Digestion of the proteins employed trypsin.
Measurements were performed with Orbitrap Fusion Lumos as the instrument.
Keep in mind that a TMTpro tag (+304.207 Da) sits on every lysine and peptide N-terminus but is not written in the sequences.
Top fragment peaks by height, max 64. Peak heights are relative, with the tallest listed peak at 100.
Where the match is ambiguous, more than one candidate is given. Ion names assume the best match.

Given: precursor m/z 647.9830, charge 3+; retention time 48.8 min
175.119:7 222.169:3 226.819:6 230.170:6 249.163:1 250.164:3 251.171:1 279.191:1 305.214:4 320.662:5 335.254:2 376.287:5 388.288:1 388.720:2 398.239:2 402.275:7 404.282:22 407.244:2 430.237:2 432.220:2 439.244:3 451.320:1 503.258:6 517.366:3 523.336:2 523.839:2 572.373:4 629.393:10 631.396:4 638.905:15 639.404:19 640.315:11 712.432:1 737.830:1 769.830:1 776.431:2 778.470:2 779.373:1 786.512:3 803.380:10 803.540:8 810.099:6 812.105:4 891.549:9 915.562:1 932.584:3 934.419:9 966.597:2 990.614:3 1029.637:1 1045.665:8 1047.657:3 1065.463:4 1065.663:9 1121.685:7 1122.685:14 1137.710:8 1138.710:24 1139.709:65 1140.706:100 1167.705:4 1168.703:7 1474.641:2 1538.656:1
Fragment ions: y1 at 175.12 | y3 at 432.22 | y4 at 503.26 | y5 at 640.32 | y5²⁺ at 320.66 | y6 at 803.38 | y7 at 934.42 | y8 at 1065.46 | y13 at 1538.66 | y13²⁺ at 769.83 | b1 at 404.28 | b3 at 572.37 | b4 at 629.39 | b5 at 776.43 | y13-CH4SO²⁺ at 737.83 | b5-CH4SO at 712.43 | a1 at 376.29 | whole tag at 305.21
Top hit: VPAGM[Oxidation]TMMYHAQER (confidence 99%)
Elemental formula: C76[13C]7H133N21[15N]2O24S3
Mass error: +2.1 ppm
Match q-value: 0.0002
Neutral mass: 1940.927 Da
Residues the ladder does not order: P2-A3, Q12-E13